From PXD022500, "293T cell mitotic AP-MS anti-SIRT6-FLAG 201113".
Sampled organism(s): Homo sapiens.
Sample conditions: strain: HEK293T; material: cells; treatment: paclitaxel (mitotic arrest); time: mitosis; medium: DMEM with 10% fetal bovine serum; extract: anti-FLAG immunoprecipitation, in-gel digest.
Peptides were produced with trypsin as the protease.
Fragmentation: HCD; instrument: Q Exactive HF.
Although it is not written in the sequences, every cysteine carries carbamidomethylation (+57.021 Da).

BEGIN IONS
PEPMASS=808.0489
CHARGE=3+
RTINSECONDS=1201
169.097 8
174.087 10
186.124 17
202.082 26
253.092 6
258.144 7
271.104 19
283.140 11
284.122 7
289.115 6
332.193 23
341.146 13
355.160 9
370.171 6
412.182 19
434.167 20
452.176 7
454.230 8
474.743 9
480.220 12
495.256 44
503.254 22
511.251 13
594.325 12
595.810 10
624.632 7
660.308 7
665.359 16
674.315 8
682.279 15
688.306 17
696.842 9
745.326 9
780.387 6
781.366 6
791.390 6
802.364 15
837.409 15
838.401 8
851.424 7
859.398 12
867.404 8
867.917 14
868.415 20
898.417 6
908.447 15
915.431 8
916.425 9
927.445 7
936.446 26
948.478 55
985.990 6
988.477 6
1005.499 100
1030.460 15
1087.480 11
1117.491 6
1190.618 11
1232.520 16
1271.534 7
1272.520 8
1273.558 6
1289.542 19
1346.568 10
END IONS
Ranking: unknown
Precursor neutral mass: 2421.125 Da